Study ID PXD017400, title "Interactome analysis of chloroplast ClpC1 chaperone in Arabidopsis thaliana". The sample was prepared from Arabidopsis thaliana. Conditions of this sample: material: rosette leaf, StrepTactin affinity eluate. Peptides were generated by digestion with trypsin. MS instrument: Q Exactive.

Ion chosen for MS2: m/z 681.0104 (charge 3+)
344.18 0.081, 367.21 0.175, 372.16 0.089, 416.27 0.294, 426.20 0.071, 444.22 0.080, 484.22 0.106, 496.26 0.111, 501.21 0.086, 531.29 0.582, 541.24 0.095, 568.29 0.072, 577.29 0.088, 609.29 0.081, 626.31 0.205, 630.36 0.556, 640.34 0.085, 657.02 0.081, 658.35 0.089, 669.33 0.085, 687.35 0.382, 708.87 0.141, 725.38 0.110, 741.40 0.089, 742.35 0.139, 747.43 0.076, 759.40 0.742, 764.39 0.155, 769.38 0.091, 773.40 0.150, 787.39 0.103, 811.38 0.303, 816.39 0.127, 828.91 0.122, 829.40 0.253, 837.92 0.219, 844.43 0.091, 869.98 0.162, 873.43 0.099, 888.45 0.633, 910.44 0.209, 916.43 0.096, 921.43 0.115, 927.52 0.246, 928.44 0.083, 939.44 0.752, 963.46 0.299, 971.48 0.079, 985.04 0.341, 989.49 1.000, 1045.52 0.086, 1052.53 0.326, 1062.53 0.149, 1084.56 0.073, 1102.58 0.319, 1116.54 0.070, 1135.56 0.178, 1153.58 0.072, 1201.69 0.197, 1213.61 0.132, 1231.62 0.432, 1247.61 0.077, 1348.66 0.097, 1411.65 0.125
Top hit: [Gln->pyro-Glu]-QLAAEEGKEITEEVDIQR
Chance of being right: 0.99
PTMs: cyclisation to pyroglutamate on the N-terminus
Formula: C86H141N23O34
Matched intensity: 61%
Measured neutral mass: 2040.009 Da
Order not shown by the fragments: Q1-A3, G7-K8, I16-R18
Peak annotations: EIT internal at 344.18 | y3 at 416.27 | y4 at 531.29 | b11-H2O 2+ at 568.29 | b11 2+ at 577.29 | y5 at 630.36 | y12 2+ at 708.87 | y6-H2O at 741.40 | y6 at 759.40 | y13-H2O 2+ at 764.39 | y13 2+ at 773.40 | y14-H2O 2+ at 828.91 | y14-NH3 2+ at 829.40 | y14 2+ at 837.92 | y15 2+ at 873.43 | y7 at 888.45 | b9-H2O at 921.43 | b9 at 939.44 | y8-H2O at 971.48 | y8 at 989.49 | b10 at 1052.53 | y9-H2O at 1084.56 | y9 at 1102.58 | b11-H2O at 1135.56 | b11 at 1153.58 | y10-H2O at 1213.61 | y10 at 1231.62 | b13 at 1411.65